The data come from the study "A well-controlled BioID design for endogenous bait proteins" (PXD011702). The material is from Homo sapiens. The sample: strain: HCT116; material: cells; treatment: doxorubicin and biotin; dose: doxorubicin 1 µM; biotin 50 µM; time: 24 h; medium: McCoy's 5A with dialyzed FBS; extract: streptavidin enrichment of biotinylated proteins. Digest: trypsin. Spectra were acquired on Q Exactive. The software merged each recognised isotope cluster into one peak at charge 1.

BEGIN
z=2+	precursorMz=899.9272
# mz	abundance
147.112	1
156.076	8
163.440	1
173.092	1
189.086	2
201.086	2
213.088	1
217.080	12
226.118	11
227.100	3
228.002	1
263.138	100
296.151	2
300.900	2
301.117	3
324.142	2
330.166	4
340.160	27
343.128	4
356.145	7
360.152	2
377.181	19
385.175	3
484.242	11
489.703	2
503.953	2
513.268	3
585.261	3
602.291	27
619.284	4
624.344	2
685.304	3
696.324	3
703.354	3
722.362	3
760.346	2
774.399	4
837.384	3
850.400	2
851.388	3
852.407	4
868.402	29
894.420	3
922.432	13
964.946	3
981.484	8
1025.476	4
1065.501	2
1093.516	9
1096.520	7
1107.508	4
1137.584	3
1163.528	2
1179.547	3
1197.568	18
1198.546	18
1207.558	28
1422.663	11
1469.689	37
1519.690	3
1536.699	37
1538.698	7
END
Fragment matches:
263.14,y2
377.18,y3
602.29,y5
1469.69,y13
217.08,b2
330.17,b3
685.30,b6
1025.48,b9
1096.52,b10
1197.57,b11
1422.66,b13
1536.70,b14
360.15,y3-NH3
585.26,y5-NH3
1179.55,b11-H2O
1519.69,b14-NH3
760.35,b14-NH3^2
189.09,a2
173.09,internal AT
213.09,internal PD
226.12,internal PQ
227.10,internal PE
340.16,internal PQN
356.15,internal PEE
484.24,internal PEEK
Top hit: TDLPEEKPDATPQNPF - 0.99
PTMs: none
Theoretical neutral mass: 1797.8421 Da
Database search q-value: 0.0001
From protein: SH3 and PX domain-containing protein 2B (SH3PXD2B, A1X283)
Position in protein: 620-635
Protein's organism: Homo sapiens
Observed mass: 1797.840 Da
Cleavage: one end was not made by the enzyme